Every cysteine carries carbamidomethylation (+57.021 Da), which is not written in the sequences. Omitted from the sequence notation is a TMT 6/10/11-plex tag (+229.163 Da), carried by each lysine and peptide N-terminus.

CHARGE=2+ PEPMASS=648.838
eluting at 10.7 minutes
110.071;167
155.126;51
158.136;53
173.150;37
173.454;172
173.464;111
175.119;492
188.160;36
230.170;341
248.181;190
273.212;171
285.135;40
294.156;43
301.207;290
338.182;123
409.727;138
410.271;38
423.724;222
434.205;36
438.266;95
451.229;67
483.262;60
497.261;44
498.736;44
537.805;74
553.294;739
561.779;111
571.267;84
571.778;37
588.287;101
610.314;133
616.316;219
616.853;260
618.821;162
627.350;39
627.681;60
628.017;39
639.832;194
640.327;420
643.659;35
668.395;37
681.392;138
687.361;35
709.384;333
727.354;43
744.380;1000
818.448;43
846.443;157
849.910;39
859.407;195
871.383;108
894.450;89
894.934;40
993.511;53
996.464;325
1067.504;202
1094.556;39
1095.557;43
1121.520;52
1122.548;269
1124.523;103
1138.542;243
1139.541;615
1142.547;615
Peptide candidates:
  AHDGVHFER (99%)
Chemical formula: C54[13C]4H86N17[15N]O16; Intensity explained: 62%; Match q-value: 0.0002; Protein: Phosphoethanolamine/phosphocholine phosphatase (PHOSPHO1, Q8TCT1); Observed mass: 1295.661 Da; Residues the ladder does not order: none
Ions assigned: 744.38 y6; 553.29 b3; 175.12 y1; 640.33 parent-17^2+; 230.17 tag ion; 709.38 b5; 996.46 y8; 301.21 b1; 1122.55 b8; 423.72 b6^2+; 859.41 y7; 639.83 parent-18^2+; 273.21 a1; 110.07 Imm-H; 846.44 b6; 681.39 a5; 610.31 b4; 561.78 b8^2+; 588.29 y4; 438.27 b2; 571.27 y4-17; 451.23 y3; 993.51 b7; 498.74 y8^2+; 497.26 b7^2+; 294.16 int. GVH; 727.35 y6-17; 1095.56 a8 isotope; 818.45 a6; 285.14 int. HF; 1094.56 a8; 410.27 a2; 434.21 y3-17; 687.36 y5

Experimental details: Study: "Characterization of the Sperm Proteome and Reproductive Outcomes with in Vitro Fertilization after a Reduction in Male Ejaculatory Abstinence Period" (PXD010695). Sample organism: Homo sapiens. Sample conditions: material: sperm from semen; clinical group: normal. Digestion enzyme: trypsin. Peptides were fragmented with HCD and the spectra were recorded on Orbitrap Fusion.